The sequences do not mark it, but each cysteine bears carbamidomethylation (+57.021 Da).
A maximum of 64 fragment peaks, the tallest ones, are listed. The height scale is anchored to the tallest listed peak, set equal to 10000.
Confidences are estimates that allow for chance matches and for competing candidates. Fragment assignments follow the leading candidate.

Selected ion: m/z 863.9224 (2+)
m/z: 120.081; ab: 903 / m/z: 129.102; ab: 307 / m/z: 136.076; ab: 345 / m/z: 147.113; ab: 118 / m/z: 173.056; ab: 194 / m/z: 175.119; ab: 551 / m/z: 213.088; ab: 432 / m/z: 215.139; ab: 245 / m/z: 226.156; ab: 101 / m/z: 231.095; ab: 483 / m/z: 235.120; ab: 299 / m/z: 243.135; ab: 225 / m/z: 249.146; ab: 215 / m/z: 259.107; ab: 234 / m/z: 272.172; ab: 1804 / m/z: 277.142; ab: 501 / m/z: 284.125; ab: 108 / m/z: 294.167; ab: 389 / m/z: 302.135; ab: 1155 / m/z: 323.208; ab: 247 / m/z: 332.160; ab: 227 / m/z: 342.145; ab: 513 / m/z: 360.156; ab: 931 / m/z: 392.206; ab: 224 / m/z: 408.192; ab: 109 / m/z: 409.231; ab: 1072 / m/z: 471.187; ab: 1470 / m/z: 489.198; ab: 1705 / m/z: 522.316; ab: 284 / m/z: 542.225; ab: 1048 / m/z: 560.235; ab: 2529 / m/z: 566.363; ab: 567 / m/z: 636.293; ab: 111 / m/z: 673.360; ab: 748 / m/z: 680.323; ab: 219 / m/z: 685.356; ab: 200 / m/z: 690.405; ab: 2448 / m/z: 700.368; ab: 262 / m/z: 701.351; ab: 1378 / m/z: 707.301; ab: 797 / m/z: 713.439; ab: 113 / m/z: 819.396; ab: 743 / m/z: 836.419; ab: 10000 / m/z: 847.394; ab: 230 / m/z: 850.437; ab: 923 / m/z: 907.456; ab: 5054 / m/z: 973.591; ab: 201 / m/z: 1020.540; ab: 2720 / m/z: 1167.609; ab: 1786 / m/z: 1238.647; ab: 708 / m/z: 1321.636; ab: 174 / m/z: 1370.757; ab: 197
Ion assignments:
y1 +R 175.12
y2 +P 272.17
y3 +H 409.23
y4 +I 522.32
y6 +PA 690.41
y7 +C 850.44
y8 +G 907.46
y9 +L 1020.54
y10 +F 1167.61
y11 +A 1238.65
b2 +[Glu->pyro-Glu]-EF 259.11
b3 +T 360.16
b4 +E 489.20
b5 +A 560.24
b6 +F 707.30
y3-NH3 392.21
b3-H2O 342.15
b4-H2O 471.19
b5-H2O 542.23
a3 332.16
internal-HP 235.12
internal-TEA-H2O 284.13
internal-TEA 302.14
imm F 120.08
ID: [Glu->pyro-Glu]-EFTEAFLGCPAIHPR
Match probability: 75%
Other candidates: other (prob. 25%)
Measured neutral mass: 1725.830 Da

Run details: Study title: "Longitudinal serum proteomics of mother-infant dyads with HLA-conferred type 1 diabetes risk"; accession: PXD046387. The origin of the sample is Homo sapiens. Digestion of the proteins employed trypsin. Fragment spectra were generated by HCD and measured on Q Exactive HF.